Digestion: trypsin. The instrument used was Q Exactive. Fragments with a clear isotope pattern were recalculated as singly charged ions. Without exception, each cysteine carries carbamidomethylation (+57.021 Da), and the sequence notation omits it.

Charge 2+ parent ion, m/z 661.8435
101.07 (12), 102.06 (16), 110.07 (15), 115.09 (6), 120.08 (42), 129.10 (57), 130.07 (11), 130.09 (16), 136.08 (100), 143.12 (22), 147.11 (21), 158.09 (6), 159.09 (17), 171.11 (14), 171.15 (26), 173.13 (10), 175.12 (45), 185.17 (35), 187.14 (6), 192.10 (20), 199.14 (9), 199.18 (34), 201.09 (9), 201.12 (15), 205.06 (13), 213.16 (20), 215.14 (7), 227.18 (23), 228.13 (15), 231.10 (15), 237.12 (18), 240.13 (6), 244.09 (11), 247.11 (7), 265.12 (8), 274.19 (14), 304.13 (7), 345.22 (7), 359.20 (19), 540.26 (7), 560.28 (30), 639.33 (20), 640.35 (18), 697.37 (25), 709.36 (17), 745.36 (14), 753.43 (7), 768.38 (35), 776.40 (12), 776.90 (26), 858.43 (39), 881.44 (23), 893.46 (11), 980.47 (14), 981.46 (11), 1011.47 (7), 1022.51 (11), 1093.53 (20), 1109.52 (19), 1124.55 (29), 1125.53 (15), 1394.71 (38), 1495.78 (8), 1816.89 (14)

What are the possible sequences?
VVNELEVAYMR - 99%

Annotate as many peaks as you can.
175.12 [y1+], 540.26 [y4+], 639.33 [y5+], 768.38 [y6+], 881.44 [y7+], 1124.55 [y9+], 199.14 [b2+], 158.09 [y1-NH3+], 171.15 [a2+], 102.06 [E immonium], 136.08 [Y immonium]

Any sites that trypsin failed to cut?
Zero missed sites.